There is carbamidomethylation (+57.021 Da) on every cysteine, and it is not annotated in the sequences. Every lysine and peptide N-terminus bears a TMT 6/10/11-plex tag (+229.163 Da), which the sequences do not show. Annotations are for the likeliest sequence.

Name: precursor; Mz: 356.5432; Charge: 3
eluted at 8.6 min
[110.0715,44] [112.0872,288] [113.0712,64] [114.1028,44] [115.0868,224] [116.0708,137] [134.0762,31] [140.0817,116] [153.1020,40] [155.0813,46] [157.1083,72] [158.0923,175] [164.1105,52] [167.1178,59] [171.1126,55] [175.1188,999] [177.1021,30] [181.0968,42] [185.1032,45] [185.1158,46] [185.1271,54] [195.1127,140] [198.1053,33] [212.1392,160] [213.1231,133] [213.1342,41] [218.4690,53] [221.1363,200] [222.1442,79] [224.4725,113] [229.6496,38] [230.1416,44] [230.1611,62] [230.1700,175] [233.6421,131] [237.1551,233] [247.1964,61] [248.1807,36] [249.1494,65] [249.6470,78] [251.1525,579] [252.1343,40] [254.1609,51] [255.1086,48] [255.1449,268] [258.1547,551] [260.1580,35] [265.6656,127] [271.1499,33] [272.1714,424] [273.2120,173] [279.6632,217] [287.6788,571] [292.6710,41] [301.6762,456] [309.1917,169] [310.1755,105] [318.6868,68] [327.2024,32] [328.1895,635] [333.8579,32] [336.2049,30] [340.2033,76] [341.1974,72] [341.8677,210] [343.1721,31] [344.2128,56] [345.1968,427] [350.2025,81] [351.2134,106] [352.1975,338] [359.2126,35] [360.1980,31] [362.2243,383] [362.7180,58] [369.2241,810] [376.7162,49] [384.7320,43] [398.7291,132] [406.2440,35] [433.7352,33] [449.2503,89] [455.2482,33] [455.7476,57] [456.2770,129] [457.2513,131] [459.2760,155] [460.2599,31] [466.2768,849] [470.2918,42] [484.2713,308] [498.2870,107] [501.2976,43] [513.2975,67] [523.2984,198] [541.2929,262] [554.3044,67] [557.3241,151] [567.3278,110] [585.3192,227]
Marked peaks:
y1	175.1188
y2	272.1714
y3	369.2241
y3^2	185.1158
y4	466.2768
y4^2	233.6421
y5	567.3278
b1	345.1968
b2	501.2976
b2^2	251.1525
b3^2	301.6762
b4^2	350.2025
b5^2	398.7291
y1-H2O	157.1083
y1-NH3	158.0923
y2-H2O	254.1609
y2-NH3	255.1449
y3-H2O	351.2134
y3-NH3	352.1975
y4-NH3	449.2503
b2-NH3	484.2713
b3-NH3	585.3192
b3-H2O^2	292.6710
b4-H2O^2	341.1974
internal PP-CO	167.1178
internal PP	195.1127
internal RT-CO	230.1611
internal RT	258.1547
imm R-NH3	112.0872
whole tag	230.1700
Match: DRTPPPR (secure, 99%)
Modifications: only the fixed ones; Molecular formula: C43[13C]4H79N14[15N]O13; Mass error: -0.8 ppm; Share of listed intensity explained: 53%; Order not shown by the fragments: none

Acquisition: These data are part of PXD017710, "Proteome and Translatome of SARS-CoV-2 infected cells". The origin of the sample is Homo sapiens. Sample conditions: run type: fraction series; material: cells; fraction: 1. For digestion, trypsin was used. Acquisition details: instrument Q Exactive HF, fragmentation HCD.